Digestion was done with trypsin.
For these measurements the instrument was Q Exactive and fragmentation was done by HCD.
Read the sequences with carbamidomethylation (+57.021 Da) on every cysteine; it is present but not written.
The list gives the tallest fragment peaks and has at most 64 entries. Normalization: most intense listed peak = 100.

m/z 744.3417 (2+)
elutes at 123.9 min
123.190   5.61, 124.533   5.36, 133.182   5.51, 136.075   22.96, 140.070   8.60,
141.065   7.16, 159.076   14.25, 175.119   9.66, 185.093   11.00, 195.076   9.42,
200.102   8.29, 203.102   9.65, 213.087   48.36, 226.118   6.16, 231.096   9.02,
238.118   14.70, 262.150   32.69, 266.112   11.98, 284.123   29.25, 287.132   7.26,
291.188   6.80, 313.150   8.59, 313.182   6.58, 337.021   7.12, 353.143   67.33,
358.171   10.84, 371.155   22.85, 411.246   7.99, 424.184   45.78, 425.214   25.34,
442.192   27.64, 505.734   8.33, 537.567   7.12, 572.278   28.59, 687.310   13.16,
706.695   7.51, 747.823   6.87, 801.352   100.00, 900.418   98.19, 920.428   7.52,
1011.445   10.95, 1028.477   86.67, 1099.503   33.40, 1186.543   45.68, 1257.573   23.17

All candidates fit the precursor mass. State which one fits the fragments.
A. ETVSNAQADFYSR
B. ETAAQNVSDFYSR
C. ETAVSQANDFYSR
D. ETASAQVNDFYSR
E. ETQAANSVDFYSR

D, namely ETASAQVNDFYSR.

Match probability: 0.99
Identified fragments: 136.075 [Imm-Y]; 141.065 [internal-AS-H2O]; 159.076 [internal-AS]; 175.119 [y(1)]; 200.102 [internal-AQ]; 203.102 [a(2)]; 213.087 [b(2)-H2O]; 231.096 [b(2)]; 262.150 [y(2)]; 284.123 [b(3)-H2O]; 287.132 [internal-SAQ]; 358.171 [internal-ASAQ]; 371.155 [b(4)-H2O]; 425.214 [y(3)]; 442.192 [b(5)-H2O]; 505.734 [y(8)-H2O 2+]; 572.278 [y(4)]; 687.310 [y(5)]; 801.352 [y(6)]; 900.418 [y(7)]; 1011.445 [y(8)-NH3]; 1028.477 [y(8)]; 1099.503 [y(9)]; 1186.543 [y(10)]; 1257.573 [y(11)]